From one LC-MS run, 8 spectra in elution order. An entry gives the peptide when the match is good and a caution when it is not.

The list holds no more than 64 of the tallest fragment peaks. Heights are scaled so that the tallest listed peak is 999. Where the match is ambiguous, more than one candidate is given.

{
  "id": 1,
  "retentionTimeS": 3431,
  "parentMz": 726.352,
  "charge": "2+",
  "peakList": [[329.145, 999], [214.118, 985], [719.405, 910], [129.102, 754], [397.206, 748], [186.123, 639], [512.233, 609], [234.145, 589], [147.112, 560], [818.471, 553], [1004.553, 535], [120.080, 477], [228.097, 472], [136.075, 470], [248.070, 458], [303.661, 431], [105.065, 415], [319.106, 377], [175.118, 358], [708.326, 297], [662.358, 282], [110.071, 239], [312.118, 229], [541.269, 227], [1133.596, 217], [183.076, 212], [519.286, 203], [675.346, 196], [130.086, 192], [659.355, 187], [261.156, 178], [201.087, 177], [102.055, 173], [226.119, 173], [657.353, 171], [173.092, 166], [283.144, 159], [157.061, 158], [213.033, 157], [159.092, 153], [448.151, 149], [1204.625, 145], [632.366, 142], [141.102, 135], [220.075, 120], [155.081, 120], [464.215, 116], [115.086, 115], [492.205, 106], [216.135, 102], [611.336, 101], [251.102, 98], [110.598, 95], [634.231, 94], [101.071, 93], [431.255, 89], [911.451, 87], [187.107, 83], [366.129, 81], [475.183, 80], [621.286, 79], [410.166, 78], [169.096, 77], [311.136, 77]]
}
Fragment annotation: 102.055: imm E, 159.092: imm W, 175.118: y1, 220.075: a2, 248.070: b2, 319.106: b3, 448.151: b4, 519.286: y4, 632.366: y5, 634.231: b5, 719.405: y6, 818.471: y7, 1004.553: y8, 1133.596: y9, 1204.625: y10
Putative peptide: SC[+57.0215]AEWVSLSK[+58.0055]AR
Confidence: favoured

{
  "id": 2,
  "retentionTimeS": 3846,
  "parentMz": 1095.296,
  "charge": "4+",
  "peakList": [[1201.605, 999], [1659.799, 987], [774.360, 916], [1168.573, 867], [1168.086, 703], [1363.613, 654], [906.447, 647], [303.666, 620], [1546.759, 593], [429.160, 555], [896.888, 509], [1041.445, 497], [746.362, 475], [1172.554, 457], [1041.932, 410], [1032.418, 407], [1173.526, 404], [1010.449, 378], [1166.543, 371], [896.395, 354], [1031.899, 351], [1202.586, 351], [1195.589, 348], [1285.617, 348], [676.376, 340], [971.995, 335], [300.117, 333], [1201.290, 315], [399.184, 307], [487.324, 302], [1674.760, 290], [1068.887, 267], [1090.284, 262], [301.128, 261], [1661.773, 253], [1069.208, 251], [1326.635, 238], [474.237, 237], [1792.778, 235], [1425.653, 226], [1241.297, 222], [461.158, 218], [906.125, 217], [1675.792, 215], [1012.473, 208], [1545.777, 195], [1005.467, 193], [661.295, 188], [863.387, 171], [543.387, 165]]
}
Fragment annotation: 399.184: int. PSVD, 461.158: int. C[+57.0215]YH, 474.237: b4, 487.324: y4, 676.376: int. PIPRPD, 746.362: a6, 774.360: b6, 906.125: b23+++, 1012.473: b17-NH3++, 1090.284: p-NH3++++, 1168.086: y20++, 1172.554: b10, 1201.290: y31+++, 1285.617: b11, 1326.635: y11, 1545.777: y26++, 1659.799: y14, 1674.760: b14
Putative peptide: TIVC[+57.0215]YHPSVDIPYEHTKPIPRPDPVHNNEETHDQVLK isolated at M+3
Confidence: probable

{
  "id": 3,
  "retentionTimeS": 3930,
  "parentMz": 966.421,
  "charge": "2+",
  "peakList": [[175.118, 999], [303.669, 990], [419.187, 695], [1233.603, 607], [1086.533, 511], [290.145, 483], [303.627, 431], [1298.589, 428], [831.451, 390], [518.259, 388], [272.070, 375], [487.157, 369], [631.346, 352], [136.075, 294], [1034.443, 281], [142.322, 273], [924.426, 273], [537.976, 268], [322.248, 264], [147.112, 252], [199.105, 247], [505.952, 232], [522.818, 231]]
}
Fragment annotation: 175.118: y1, 272.070: b2-NH3, 290.145: y2, 419.187: y3, 487.157: b4-H2O, 518.259: y4, 631.346: y5, 831.451: y7, 1086.533: y10-CH4SO, 1233.603: y11-CH4SO
Putative peptide: QC[+57.0215]TDQFGM[+15.9949]DTVLVEDR isolated at M+2
Confidence: probable

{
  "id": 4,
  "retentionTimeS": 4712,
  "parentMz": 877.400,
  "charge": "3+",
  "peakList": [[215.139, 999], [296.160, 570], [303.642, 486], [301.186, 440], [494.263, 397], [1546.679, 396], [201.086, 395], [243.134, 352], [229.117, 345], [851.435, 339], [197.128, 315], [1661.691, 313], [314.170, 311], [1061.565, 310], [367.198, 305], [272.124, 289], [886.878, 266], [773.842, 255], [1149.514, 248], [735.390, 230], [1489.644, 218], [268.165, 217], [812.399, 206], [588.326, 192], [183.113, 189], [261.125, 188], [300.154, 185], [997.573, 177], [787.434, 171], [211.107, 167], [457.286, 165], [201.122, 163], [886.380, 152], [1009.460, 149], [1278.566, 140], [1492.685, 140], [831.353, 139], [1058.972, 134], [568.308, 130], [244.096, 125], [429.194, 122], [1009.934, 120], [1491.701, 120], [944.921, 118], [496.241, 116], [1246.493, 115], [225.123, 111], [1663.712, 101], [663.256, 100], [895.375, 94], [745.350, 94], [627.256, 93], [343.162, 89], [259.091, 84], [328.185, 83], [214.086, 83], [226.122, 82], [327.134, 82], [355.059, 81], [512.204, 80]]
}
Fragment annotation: 201.086: int. AE, 201.122: int. EV-CO, 211.107: int. EV-H2O, 215.139: a2, 225.123: b2-H2O, 229.117: int. EV, 243.134: b2, 272.124: int. AAE, 296.160: b3-H2O, 300.154: int. AEV, 301.186: y3, 314.170: b3, 328.185: int. VEV, 343.162: int. VQD, 367.198: b4-H2O, 429.194: int. AEVE, 457.286: y4, 496.241: b5-H2O, 588.326: y5, 735.390: y6, 773.842: y14++, 831.353: y15++, 886.380: y16-H2O++, 886.878: y16-NH3++, 895.375: y16++, 944.921: y17++, 1058.972: y19++, 1149.514: y10, 1278.566: y11, 1489.644: y13, 1546.679: y14, 1661.691: y15
Putative peptide: ELAAEVEVQDGPNED[-18.0106]GEMFMRPGK
Confidence: favoured
Other possibilities: ELAAEVEVQDGPNEDGE[-18.0106]MFMRPGK, outside chance
Localization is not certain.

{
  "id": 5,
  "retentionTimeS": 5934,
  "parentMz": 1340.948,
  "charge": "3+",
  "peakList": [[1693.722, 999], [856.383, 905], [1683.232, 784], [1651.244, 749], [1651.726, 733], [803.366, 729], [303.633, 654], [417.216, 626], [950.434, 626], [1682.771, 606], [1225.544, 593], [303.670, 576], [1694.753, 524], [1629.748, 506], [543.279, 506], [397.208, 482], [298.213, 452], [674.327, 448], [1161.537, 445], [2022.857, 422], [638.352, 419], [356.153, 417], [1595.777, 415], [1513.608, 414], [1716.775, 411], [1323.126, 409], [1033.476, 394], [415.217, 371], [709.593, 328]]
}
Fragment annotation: 298.213: b3, 397.208: int. PELG, 415.217: int. LAET, 417.216: y3, 638.352: b6-H2O, 674.327: y5, 803.366: y6, 950.434: y7, 1033.476: y8-CH4SO, 1161.537: y9-CH4SO, 1225.544: y9, 1629.748: y13-CH4SO, 1682.771: y29++, 1693.722: y13, 1716.775: y14-CH4SO
Putative peptide: ILAETQPELGTWGDGKGEDELSPEEIQM[+15.9949]FEQENQR isolated at M+1
Confidence: uncertain
Other possibilities: ILAETQPELGTWGDGKGEDELSPEEIQ[+0.9840]M[+15.9949]FEQENQR, outside chance
The extra dalton could be deamidation or an isotope peak.

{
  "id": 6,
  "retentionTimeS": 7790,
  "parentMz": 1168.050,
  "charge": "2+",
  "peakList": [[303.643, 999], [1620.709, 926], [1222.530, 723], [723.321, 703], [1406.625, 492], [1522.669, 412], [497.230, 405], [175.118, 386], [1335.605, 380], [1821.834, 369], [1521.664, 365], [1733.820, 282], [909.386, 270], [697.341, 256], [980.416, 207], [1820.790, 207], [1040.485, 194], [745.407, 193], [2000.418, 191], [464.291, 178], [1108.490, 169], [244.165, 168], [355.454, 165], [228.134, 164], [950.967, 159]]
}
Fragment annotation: 175.118: y1, 228.134: int. LN, 497.230: b5-H2O, 697.341: b7-H2O, 723.321: y5, 909.386: y7, 980.416: y8, 1108.490: y9, 1222.530: y10, 1335.605: y11, 1406.625: y12, 1521.664: y13, 1522.669: y13 isotope, 1733.820: y15
Putative peptide: ESLNASIVDAINQAADC[+57.0215]W[+31.9898]GIR
Confidence: probable

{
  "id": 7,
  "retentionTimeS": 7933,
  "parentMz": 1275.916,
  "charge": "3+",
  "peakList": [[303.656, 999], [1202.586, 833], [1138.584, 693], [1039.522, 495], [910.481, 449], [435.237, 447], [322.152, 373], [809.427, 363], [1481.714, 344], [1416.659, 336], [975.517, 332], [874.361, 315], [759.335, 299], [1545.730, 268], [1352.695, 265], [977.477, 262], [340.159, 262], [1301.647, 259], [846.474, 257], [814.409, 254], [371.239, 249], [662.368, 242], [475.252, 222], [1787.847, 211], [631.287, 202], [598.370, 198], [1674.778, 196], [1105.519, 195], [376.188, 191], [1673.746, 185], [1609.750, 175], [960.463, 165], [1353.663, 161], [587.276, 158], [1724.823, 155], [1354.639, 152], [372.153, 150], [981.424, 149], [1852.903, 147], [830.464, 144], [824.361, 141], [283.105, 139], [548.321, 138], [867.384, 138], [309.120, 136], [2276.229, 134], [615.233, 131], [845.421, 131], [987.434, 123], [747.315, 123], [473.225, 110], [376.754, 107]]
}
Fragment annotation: 322.152: y2, 340.159: int. PNQ, 371.239: y3-CH4SO, 372.153: int. QQD, 376.188: int. FLD, 435.237: y3, 475.252: b4, 548.321: y4, 598.370: y5-CH4SO, 662.368: y5, 759.335: int. PNQYQQ, 809.427: y6, 814.409: b7, 910.481: y7, 960.463: b8-NH3, 975.517: y8-CH4SO, 977.477: b8, 1039.522: y8, 1105.519: b9, 1138.584: y9-CH4SO, 1202.586: y9, 1301.647: y10, 1416.659: y11, 1481.714: y12-CH4SO, 1545.730: y12, 1787.847: y15
Putative peptide: VFLDPNQYQQDMTN[+0.9840]TIQNGAEDVYETFNIIM[+15.9949]R isolated at M+1
Confidence: outside chance
Other possibilities: VFLDPNQYQQDMTNTIQN[+0.9840]GAEDVYETFNIIM[+15.9949]R isolated at M+1, outside chance; VFLDPNQYQQDMTNTIQ[+0.9840]NGAEDVYETFNIIM[+15.9949]R isolated at M+1, outside chance; VFLDPNQYQQDMTNTIQNGAEDVYETFNIIM[+15.9949]R isolated at M+2, outside chance
The extra dalton could be deamidation or an isotope peak.

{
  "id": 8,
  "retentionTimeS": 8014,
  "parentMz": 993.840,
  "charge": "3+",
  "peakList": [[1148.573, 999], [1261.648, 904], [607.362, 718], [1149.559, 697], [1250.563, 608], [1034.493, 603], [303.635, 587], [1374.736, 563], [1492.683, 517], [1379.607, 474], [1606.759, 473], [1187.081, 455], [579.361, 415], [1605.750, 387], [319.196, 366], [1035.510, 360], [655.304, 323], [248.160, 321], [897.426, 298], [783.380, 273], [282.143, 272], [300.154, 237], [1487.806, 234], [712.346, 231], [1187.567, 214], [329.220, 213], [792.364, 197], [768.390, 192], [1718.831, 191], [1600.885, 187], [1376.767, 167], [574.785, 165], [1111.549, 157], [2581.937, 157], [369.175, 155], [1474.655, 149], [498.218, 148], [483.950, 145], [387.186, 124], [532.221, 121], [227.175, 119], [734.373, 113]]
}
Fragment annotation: none made
Putative peptide: unidentified

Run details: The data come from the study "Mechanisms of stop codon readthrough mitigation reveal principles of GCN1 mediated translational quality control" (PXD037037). Organisms in this study: Caenorhabditis elegans and Homo sapiens. Worm lysates were used for GFP-Trap or UV-crosslinked biotinylated-probe mRNA pull-down. Bound proteins were digested on-bead with the iST kit (trypsin) and measured label-free on a Q Exactive HF. Proteolysis: trypsin. Precursors were fragmented using HCD; instrument: Q Exactive HF.